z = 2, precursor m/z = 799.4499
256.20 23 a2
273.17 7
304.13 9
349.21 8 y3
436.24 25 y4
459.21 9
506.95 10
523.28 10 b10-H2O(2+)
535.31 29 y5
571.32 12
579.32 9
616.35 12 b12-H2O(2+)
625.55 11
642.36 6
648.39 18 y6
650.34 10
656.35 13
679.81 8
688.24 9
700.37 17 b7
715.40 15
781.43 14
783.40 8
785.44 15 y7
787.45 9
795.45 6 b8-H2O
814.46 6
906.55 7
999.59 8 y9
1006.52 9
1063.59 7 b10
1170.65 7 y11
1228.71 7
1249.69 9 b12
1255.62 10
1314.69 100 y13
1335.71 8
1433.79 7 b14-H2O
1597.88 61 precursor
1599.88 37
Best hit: [Carbamidomethyl]-LLSGGNTLHLVSTTK
Reliability: 70%
Not ruled out: something unlisted (30%)
Measured neutral mass: 1596.885 Da

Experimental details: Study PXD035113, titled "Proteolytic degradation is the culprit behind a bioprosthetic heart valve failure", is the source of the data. Organism(s): Homo sapiens. The study asks which factors drive structural valve deterioration of bioprosthetic heart valves fixed with ethylene glycol diglycidyl ether (EGDE) instead of glutaraldehyde. Proteomes of EGDE-treated bioprosthetic valves explanted because of structural valve deterioration were compared with native aortic valves excised for calcific aortic valve disease. The proteins underwent trypsin digestion. Run on maXis.